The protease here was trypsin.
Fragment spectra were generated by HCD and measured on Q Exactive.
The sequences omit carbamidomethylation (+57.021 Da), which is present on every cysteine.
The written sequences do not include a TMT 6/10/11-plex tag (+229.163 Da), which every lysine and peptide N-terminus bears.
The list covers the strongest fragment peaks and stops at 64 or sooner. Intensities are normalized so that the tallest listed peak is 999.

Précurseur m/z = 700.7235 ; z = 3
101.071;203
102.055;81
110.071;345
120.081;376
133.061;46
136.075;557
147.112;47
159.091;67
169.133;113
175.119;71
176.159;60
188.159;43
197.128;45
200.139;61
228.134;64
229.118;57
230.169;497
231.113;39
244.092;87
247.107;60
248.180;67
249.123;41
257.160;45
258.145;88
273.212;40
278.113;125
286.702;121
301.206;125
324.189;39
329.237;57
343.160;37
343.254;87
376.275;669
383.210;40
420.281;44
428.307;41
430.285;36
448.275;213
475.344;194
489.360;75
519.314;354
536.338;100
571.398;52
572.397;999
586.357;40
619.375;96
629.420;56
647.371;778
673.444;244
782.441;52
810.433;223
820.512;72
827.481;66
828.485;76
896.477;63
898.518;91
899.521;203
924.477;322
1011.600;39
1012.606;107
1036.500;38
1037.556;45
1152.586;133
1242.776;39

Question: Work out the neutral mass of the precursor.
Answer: The value is 2099.149 Da, the product of (m/z − 1.00728) and 3.

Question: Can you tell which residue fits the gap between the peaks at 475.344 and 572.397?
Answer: Between the peaks lies a gap of 97.053, matching proline (P), for which the residue mass is 97.053.

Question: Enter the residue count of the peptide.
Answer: A total of 14 residues.

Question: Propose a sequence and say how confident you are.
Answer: AFAQYNLDQFTPVK
Certainty: high
Other possibilities: n/a

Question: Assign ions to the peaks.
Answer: 101.071 is imm Q, 120.081 is imm F, 136.075 is imm Y, 169.133 is internal-PV-CO, 197.128 is internal-PV, 200.139 is internal-NL-CO, 228.134 is internal-NL, 229.118 is internal-LD, 230.169 is cleaved tag, 231.113 is internal-FT-H2O, 244.092 is internal-DQ, 249.123 is internal-FT, 273.212 is a1, 278.113 is internal-YN, 286.702 is y3++, 301.206 is b1, 343.160 is internal-NLD, 376.275 is y1, 420.281 is a2, 448.275 is b2, 475.344 is y2, 519.314 is b3, 572.397 is y3, 619.375 is a4, 647.371 is b4, 673.444 is y4, 782.441 is a5, 810.433 is b5, 820.512 is y5, 896.477 is a6, 924.477 is b6, 1037.556 is b7, 1152.586 is b8

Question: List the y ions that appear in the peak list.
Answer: y1, y2, y3, y4 and y5.

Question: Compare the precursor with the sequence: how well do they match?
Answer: The deviation from the calculated m/z of 700.7225 is +1.4 ppm.

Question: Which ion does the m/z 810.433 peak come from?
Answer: The ion at m/z 810.433 is b5, corresponding to the first 5 residues (AFAQY), charge 1+.